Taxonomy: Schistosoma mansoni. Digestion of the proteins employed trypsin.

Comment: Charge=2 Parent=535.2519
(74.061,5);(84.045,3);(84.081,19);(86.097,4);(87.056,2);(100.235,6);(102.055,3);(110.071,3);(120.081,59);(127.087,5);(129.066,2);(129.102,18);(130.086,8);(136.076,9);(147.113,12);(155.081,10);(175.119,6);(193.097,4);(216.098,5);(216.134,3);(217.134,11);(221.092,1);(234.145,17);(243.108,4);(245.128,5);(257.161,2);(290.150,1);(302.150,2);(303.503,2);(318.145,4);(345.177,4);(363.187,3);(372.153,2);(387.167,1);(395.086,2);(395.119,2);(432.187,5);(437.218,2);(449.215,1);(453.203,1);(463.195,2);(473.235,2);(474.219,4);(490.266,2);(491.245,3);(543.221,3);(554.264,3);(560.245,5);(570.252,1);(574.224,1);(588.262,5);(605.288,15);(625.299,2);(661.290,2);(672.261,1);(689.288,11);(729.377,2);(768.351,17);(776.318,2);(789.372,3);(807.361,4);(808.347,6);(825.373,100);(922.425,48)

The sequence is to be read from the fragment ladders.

The uncharged mass of the precursor at m/z 535.2519 (2+) is 1068.489 Da.

y ladder from the C-terminus, baseline water + proton = 19.018:
y1 147.113: +128.095 = K
y2 234.145: +87.032 = S
y3 363.187: +129.042 = E
y4 491.245: +128.058 = Q
y5 605.288: +114.043 = N
y6 768.351: +163.063 = Y
y7 825.373: +57.022 = G
y8 922.425: +97.052 = P
From the final y ion to the whole peptide (MH+): 147.07 = F

b series (read from the N-terminus; start 1.007, a proton):
b2 245.128: +244.121 = perhaps F + P, or L/I + M (order unknown)
b3 302.150: +57.022 = G

The matching sequence is FPGYNQESK, which has a calculated mass of 1068.488 Da.

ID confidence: secure
Assignments: y1 147.113; y2 234.145; y3 363.187; y4 491.245; y5 605.288; y6 768.351; y7 825.373; y8 922.425; b2 245.128; b3 302.150; y1-H2O 129.102; y1-NH3 130.086; y2-H2O 216.134; y3-H2O 345.177; y4-H2O 473.235; y4-NH3 474.219; y5-NH3 588.262; y7-H2O 807.361; y7-NH3 808.347; y8-NH3^2+ 453.203; a2 217.134; internal PG-CO 127.087; internal PG 155.081; internal GY-CO 193.097; internal GY 221.092; internal NQ 243.108; internal PGY 318.145; internal NQE 372.153; internal PGYN 432.187; internal GYNQ 463.195; internal PGYNQ 560.245; internal PGYNQE 689.288; Imm-E-H2O 84.045; Imm-K-NH3 84.081; Imm-N 87.056; Imm-E 102.055; Imm-F 120.081; Imm-Y 136.076